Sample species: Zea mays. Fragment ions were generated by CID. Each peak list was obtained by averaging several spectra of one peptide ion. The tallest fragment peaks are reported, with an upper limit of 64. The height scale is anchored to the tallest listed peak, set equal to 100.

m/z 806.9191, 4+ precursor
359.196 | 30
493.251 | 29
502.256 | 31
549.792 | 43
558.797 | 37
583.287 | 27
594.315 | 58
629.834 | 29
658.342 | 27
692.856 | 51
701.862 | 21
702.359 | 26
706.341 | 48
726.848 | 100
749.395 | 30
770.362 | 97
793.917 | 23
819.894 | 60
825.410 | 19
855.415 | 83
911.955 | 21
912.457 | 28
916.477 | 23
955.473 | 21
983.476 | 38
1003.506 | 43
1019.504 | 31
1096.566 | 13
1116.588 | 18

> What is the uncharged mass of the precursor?
Applying (m/z − 1.00728) × 4 yields 3223.647 Da.

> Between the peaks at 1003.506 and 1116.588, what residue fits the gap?
The two peaks differ by 113.082; this matches leucine or isoleucine (L/I), residue mass 113.084.

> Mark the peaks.
ion	m/z
y(3) +PSR	359.196
y(5) +SH	583.287
y(7) +EL	825.410
y(9) +SA	983.476
y(10) +I	1096.566
y(14)++	726.848
y(15)++ +S	770.362
y(16)++ +V	819.894
y(17)++ +A	855.415
y(18)++ +L	911.955
y(19)++ +S	955.473
y(21)++ +AG	1019.504
b(7)	706.341
b(9) +PL	916.477
b(10) +S	1003.506
b(10)++	502.256
b(11) +L	1116.588
b(11)++	558.797
b(12)++ +A	594.315
b(13)++ +A	629.834
b(14)++ +G	658.342
b(15)++ +S	701.862
b(17)++ +LA	793.917
b(10)-H2O++	493.251
b(11)-H2O++	549.792
b(15)-H2O++	692.856
b(16)-H2O++	749.395
b(15)++ isotope	702.359
y(18)++ isotope	912.457

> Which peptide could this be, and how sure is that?
APHSLEAPLSLAAGSLAVSPDGSISAELSHPSR
Confidence: 0.99
Other candidates: none close

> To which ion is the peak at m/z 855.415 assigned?
The signal at m/z 855.415 corresponds to y(17)++, namely the last 17 residues (AVSPDGSISAELSHPSR), charge 2+.

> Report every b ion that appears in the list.
b7, b9, b10, b11, b12, b13, b14, b15 and b17.

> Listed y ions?
y3, y5, y7, y9, y10, y14, y15, y16, y17, y18, y19 and y21.